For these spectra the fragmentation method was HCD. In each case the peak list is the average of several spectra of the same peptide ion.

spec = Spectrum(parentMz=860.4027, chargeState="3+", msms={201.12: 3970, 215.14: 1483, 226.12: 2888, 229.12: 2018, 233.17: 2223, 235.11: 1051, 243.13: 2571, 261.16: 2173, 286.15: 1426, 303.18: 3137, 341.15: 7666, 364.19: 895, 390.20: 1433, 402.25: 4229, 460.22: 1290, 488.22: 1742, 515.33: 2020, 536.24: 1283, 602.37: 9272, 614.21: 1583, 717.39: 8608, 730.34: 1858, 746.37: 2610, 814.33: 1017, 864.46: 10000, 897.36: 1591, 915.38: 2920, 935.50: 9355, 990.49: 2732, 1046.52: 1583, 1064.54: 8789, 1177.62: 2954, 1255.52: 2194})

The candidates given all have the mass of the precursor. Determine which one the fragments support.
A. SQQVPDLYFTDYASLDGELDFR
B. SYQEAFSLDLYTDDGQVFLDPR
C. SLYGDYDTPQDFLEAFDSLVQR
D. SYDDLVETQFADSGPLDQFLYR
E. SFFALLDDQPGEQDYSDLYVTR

C, i.e. SLYGDYDTPQDFLEAFDSLVQR. Totals of matched b and y ions: 0 for A, 1 for B, 15 for C, 0 for D and 1 for E.

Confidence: 99%
Ion assignments: 864.46 (y7); 935.50 (y8); 602.37 (y5); 1064.54 (y9); 717.39 (y6); 341.15 (int PQD); 402.25 (y3); 201.12 (b2); 303.18 (y2); 1177.62 (y10); 915.38 (b8); 226.12 (int PQ); 243.13 (int LE); 233.17 (int FL-CO); 1255.52 (b11); 261.16 (int FL); 515.33 (y4); 730.34 (int PQDFLE); 488.22 (int PQDF); 897.36 (b8-H2O); 1046.52 (y9-H2O); 215.14 (int LE-CO); 390.20 (int FLE); 286.15 (y2-NH3); 536.24 (b5); 814.33 (b7); 364.19 (b3)